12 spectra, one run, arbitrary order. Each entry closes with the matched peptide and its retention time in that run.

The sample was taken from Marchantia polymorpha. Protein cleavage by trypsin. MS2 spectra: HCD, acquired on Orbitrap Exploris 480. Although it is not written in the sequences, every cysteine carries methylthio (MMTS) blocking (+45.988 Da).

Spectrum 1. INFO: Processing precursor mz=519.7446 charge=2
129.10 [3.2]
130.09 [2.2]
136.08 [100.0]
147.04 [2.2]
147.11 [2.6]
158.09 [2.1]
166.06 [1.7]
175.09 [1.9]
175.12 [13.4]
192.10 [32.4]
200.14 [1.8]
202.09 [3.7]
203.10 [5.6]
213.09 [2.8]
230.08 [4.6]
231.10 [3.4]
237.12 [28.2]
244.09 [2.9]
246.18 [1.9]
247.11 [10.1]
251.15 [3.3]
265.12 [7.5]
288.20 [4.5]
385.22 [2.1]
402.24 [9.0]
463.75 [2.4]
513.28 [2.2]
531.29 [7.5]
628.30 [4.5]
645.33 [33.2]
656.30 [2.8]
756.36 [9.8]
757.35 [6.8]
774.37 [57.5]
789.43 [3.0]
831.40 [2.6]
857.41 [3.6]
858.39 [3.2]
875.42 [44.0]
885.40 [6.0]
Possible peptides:
* YTENENLR, 0.99
Matched peaks: 136.08 is imm(Y), 774.37 is y6, 875.42 is y7, 645.33 is y5, 237.12 is a2, 175.12 is y1, 247.11 is b2-H2O, 756.36 is y6-H2O, 402.24 is y3, 265.12 is b2, 531.29 is y4, 757.35 is y6-NH3, 203.10 is int TE-CO, 288.20 is y2, 628.30 is y5-NH3, 857.41 is y7-H2O, 231.10 is int TE, 858.39 is y7-NH3, 244.09 is int EN, 213.09 is int TE-H2O, 513.28 is y4-H2O, 385.22 is y3-NH3, 158.09 is y1-NH3
Elution time: 29.8 minutes

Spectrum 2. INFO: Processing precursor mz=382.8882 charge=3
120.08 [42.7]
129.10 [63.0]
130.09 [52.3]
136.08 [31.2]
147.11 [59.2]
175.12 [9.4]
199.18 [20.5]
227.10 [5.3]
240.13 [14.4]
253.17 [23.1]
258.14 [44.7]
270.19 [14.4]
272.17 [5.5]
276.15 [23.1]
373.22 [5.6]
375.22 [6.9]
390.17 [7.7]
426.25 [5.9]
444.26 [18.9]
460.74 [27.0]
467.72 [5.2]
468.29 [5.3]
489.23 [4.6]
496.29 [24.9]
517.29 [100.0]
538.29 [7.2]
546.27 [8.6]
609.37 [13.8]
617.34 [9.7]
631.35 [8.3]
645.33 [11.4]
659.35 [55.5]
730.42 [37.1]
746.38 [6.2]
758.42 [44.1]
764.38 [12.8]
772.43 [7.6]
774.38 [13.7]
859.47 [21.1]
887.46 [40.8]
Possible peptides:
* IIRPEYVEK, 0.99
Matched peaks: 517.29 is y8²⁺, 129.10 is y1-H2O, 147.11 is y1, 130.09 is y1-NH3, 258.14 is y2-H2O, 136.08 is imm(Y), 460.74 is y7²⁺, 496.29 is int IRPE, 276.15 is y2, 199.18 is a2, 270.19 is int IR, 609.37 is b5, 764.38 is y6, 546.27 is int RPEY, 390.17 is int PEY, 772.43 is b6, 538.29 is y4, 375.22 is y3, 227.10 is int PE, 489.23 is int PEYV
Elution time: 38.3 minutes

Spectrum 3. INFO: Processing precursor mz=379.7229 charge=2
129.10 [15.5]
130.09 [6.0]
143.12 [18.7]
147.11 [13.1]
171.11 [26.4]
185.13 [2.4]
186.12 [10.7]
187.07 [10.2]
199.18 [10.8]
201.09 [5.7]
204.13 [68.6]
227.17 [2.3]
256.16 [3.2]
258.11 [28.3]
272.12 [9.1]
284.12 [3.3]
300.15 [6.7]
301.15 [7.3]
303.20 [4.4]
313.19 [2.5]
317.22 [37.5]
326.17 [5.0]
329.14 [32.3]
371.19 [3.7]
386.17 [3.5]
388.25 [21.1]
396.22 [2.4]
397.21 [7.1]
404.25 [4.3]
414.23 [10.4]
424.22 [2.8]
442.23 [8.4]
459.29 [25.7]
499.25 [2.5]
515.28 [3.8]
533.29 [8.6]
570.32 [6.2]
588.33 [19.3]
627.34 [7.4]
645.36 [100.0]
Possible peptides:
* LGEAALGK, 0.99
Matched peaks: 645.36 is y7, 204.13 is y2, 317.22 is y3, 329.14 is int GEAA, 258.11 is int GEA, 171.11 is b2, 459.29 is y5, 388.25 is y4, 588.33 is y6, 143.12 is a2, 129.10 is y1-H2O, 147.11 is y1, 186.12 is y2-H2O, 414.23 is a5, 187.07 is int GE, 272.12 is int EAA, 442.23 is b5, 627.34 is y7-H2O, 300.15 is b3, 570.32 is y6-H2O, 130.09 is y1-NH3, 201.09 is int EA, 371.19 is b4, 256.16 is int AAL, 424.22 is b5-H2O, 313.19 is int AALG, 185.13 is int AL
Elution time: 34.7 minutes

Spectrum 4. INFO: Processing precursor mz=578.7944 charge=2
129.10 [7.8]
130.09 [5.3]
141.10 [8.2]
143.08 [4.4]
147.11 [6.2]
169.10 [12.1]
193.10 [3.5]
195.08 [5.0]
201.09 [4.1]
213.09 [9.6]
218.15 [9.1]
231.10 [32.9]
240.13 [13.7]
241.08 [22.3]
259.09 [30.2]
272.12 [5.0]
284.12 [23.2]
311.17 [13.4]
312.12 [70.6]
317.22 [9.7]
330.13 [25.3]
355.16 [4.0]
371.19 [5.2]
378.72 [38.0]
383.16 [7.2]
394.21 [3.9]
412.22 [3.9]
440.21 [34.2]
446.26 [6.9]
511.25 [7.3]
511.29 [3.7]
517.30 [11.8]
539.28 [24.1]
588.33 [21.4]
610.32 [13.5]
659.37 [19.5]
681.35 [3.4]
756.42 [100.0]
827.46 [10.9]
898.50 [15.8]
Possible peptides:
* EEAAPAAAEVAK, 0.99
Matched peaks: 756.42 is y8, 312.12 is b3-H2O, 378.72 is y8²⁺, 440.21 is int PAAAE, 231.10 is a2, 259.09 is b2, 330.13 is b3, 539.28 is int PAAAEV, 241.08 is b2-H2O, 588.33 is y6, 659.37 is y7, 898.50 is y10, 240.13 is int AAP, 311.17 is int AAPA, 169.10 is int AP, 517.30 is y5, 827.46 is y9, 317.22 is y3, 218.15 is y2, 141.10 is int AP-CO, 129.10 is y1-H2O, 383.16 is b4-H2O, 446.26 is y4, 147.11 is y1, 130.09 is y1-NH3, 371.19 is int AAEV, 272.12 is int EAA, 143.08 is int AA, 201.09 is int EA
Elution time: 34.3 minutes

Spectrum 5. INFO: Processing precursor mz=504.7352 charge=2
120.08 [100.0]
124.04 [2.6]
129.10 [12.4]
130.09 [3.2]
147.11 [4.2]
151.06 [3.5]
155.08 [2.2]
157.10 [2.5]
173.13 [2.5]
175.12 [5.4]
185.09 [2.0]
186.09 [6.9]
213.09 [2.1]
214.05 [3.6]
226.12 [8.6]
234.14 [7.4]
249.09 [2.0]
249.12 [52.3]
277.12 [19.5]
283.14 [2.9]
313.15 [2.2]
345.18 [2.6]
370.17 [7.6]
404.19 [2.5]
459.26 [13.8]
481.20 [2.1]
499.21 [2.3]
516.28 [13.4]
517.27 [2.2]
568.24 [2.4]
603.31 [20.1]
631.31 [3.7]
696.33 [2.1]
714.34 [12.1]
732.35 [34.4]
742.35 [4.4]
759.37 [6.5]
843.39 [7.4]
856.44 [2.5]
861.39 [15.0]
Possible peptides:
* FEESGPQSK, 0.99
Matched peaks: 120.08 is imm(F), 249.12 is a2, 732.35 is y7, 603.31 is y6, 277.12 is b2, 861.39 is y8, 459.26 is y4, 516.28 is y5, 129.10 is y1-H2O, 714.34 is y7-H2O, 226.12 is int PQ, 370.17 is int SGPQ, 843.39 is y8-H2O, 234.14 is y2, 147.11 is y1, 130.09 is y1-NH3, 283.14 is int GPQ, 345.18 is y3-NH3, 155.08 is int GP, 313.15 is int PQS
Elution time: 22.9 minutes

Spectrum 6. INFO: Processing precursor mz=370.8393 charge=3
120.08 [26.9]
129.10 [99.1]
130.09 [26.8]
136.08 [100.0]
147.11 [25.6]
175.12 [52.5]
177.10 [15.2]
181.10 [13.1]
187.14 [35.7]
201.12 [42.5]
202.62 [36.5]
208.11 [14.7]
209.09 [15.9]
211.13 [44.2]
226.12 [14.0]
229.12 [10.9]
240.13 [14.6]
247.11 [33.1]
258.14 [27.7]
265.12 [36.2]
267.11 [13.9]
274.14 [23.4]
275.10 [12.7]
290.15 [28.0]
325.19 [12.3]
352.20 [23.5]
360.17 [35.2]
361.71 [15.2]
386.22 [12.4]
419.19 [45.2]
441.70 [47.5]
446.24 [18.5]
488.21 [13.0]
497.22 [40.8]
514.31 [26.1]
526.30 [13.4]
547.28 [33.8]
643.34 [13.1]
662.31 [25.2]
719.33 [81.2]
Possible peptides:
* VEYGDKEDR, 0.99
Matched peaks: 136.08 is imm(Y), 719.33 is y6, 175.12 is y1, 441.70 is y7²⁺, 419.19 is y3, 201.12 is a2, 497.22 is y8-H2O²⁺, 360.17 is y6²⁺, 547.28 is y4, 290.15 is y2, 258.14 is int KE, 662.31 is y5, 274.14 is y4²⁺, 240.13 is int KE-H2O, 229.12 is b2
Elution time: 17.3 minutes

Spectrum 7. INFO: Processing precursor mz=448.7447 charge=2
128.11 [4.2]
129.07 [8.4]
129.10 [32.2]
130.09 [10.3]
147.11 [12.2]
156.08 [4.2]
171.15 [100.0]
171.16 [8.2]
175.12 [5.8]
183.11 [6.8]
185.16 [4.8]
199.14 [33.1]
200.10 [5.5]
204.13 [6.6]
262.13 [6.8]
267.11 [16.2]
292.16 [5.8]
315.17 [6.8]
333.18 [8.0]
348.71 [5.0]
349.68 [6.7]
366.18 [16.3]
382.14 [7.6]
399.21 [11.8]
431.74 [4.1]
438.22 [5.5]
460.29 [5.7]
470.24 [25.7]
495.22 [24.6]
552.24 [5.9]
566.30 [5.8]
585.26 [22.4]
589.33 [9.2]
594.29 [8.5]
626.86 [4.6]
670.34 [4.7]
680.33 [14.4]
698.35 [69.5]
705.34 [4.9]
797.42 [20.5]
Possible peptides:
* VVLDHEGK, 0.99
Matched peaks: 171.15 is a2, 698.35 is y6, 199.14 is b2, 129.10 is y1-H2O, 470.24 is y4, 495.22 is int LDHE, 585.26 is y5, 797.42 is y7, 366.18 is int LDH, 267.11 is int HE, 680.33 is y6-H2O, 147.11 is y1, 399.21 is y7²⁺, 130.09 is y1-NH3, 333.18 is y3, 382.14 is int DHE, 315.17 is y3-H2O, 349.68 is y6²⁺, 204.13 is y2
Elution time: 18.5 minutes

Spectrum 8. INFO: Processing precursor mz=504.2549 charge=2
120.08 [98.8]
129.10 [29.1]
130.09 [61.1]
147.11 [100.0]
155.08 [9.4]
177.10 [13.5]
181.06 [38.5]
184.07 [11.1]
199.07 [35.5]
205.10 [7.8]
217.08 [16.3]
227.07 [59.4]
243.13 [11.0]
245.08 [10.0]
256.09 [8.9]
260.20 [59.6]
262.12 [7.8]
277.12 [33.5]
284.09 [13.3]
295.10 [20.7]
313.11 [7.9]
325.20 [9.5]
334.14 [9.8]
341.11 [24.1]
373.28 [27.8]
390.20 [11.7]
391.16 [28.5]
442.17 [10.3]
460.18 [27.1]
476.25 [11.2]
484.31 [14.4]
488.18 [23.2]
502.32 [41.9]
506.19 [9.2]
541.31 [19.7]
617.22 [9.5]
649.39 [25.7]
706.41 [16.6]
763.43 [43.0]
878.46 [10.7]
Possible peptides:
* EDGGFEIIK, 0.99
Matched peaks: 147.11 is y1, 120.08 is imm(F), 130.09 is y1-NH3, 260.20 is y2, 227.07 is b2-H2O, 763.43 is y7, 502.32 is y4, 277.12 is int FE, 129.10 is y1-H2O, 391.16 is int GGFE, 373.28 is y3, 649.39 is y5, 341.11 is b4-H2O, 488.18 is b5-H2O, 706.41 is y6, 217.08 is a2, 484.31 is y4-H2O, 177.10 is int GF-CO, 284.09 is b3-H2O, 390.20 is int FEI, 243.13 is int EI, 878.46 is y8, 245.08 is b2, 334.14 is int GFE, 325.20 is y5²⁺, 617.22 is b6-H2O, 506.19 is b5, 262.12 is int GGF, 205.10 is int GF
Elution time: 70.4 minutes

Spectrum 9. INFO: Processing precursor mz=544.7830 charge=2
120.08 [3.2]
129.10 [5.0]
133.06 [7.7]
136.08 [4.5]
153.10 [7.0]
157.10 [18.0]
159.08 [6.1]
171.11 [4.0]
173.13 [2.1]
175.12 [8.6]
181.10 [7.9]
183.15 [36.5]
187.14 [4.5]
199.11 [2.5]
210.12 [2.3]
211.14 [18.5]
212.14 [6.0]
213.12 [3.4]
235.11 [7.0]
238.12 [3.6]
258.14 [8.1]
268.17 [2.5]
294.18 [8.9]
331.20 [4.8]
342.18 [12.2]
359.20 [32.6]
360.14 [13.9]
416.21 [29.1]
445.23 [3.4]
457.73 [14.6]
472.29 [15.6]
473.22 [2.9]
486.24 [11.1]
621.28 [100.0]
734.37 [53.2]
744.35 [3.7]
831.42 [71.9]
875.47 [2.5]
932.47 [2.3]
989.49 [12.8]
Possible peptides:
* VGTPLCIPSR, 0.99
Matched peaks: 621.28 is y5, 831.42 is y7, 734.37 is y6, 183.15 is int PL-CO, 359.20 is y3, 416.21 is y7²⁺, 211.14 is int PL, 157.10 is b2, 472.29 is y4, 457.73 is y8-H2O²⁺, 360.14 is int PLC, 989.49 is y9, 342.18 is y3-NH3, 486.24 is y9-H2O²⁺, 175.12 is y1, 258.14 is b3, 181.10 is int TP-H2O, 159.08 is int GT, 129.10 is a2, 171.11 is int TP-CO, 473.22 is int PLCI, 199.11 is int TP, 932.47 is y8
Elution time: 72.8 minutes

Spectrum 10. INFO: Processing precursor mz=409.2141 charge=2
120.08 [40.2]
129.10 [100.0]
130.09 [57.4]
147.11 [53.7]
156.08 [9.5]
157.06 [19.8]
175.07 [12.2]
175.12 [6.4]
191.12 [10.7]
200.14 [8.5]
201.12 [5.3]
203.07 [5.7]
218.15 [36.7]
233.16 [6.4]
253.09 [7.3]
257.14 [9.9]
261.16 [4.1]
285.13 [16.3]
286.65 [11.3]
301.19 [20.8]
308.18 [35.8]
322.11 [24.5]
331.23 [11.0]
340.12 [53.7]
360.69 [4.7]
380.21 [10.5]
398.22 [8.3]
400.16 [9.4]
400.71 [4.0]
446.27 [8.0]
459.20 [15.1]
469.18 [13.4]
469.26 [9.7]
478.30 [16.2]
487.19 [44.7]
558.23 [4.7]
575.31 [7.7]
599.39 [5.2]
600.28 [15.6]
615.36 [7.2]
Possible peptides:
* SDHFIAK, 0.99
Matched peaks: 129.10 is y1-H2O, 130.09 is y1-NH3, 340.12 is b3, 147.11 is y1, 487.19 is b4, 120.08 is imm(F), 218.15 is y2, 308.18 is y5²⁺, 322.11 is b3-H2O, 285.13 is int HF, 478.30 is y4, 600.28 is b5, 459.20 is a4, 469.18 is b4-H2O, 175.07 is a2, 331.23 is y3, 257.14 is int HF-CO, 469.26 is int HFIA, 400.16 is int DHF, 200.14 is y2-H2O, 398.22 is int HFI, 253.09 is int DH, 615.36 is y5, 233.16 is int FI-CO, 203.07 is b2, 201.12 is y2-NH3, 261.16 is int FI
Elution time: 20.5 minutes

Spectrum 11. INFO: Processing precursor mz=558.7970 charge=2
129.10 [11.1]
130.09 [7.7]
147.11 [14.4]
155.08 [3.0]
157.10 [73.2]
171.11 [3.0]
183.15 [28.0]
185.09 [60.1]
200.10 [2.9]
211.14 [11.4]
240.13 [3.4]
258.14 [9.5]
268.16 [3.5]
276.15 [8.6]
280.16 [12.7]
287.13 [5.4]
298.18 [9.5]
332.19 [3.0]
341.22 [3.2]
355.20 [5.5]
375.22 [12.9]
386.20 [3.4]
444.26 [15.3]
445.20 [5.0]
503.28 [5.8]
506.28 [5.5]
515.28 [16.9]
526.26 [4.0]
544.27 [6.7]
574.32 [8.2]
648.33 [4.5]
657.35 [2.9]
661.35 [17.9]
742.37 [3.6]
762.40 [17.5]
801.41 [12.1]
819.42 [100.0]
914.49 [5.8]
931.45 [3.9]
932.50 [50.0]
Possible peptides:
* SPLGTSAQVEK, 0.99
Matched peaks: 819.42 is y8, 157.10 is a2, 185.09 is b2, 932.50 is y9, 183.15 is int PL-CO, 661.35 is y6, 762.40 is y7, 515.28 is y10²⁺, 147.11 is y1, 375.22 is y3, 280.16 is b3-H2O, 801.41 is y8-H2O, 211.14 is int PL, 129.10 is y1-H2O, 298.18 is b3, 258.14 is y2-H2O, 276.15 is y2, 574.32 is y5, 130.09 is y1-NH3, 503.28 is y4, 914.49 is y9-H2O, 355.20 is b4, 506.28 is y10-H2O²⁺, 287.13 is int SAQ, 742.37 is b8, 268.16 is int PLG, 386.20 is int SAQV, 171.11 is int LG, 200.10 is int AQ
Elution time: 36.9 minutes

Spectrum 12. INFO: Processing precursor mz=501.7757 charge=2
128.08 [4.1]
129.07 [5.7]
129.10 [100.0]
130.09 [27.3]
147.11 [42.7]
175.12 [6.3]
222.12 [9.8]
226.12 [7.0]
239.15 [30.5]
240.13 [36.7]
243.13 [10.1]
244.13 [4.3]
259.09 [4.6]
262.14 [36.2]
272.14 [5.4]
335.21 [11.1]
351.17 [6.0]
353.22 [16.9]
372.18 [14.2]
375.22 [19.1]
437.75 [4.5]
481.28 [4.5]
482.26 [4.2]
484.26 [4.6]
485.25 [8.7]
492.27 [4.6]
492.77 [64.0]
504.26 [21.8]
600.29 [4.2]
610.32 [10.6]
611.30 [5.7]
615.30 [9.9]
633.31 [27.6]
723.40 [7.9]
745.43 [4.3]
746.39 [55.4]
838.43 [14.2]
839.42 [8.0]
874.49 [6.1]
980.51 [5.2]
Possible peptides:
* QKLEELDK, 0.99
Matched peaks: 129.10 is y1-H2O, 492.77 is precursor-H2O²⁺, 746.39 is y6, 147.11 is y1, 240.13 is b2-NH3, 262.14 is y2, 239.15 is b2-H2O, 633.31 is y5, 130.09 is y1-NH3, 504.26 is y4, 375.22 is y3, 353.22 is b3-NH3, 838.43 is b7-H2O, 372.18 is int LEE, 610.32 is b5-H2O, 243.13 is int LE, 615.30 is y5-H2O, 723.40 is b6-H2O, 874.49 is y7, 611.30 is b5-NH3, 259.09 is int EE, 437.75 is y7²⁺, 481.28 is b4-H2O, 244.13 is y2-H2O, 482.26 is b4-NH3
Elution time: 26.6 minutes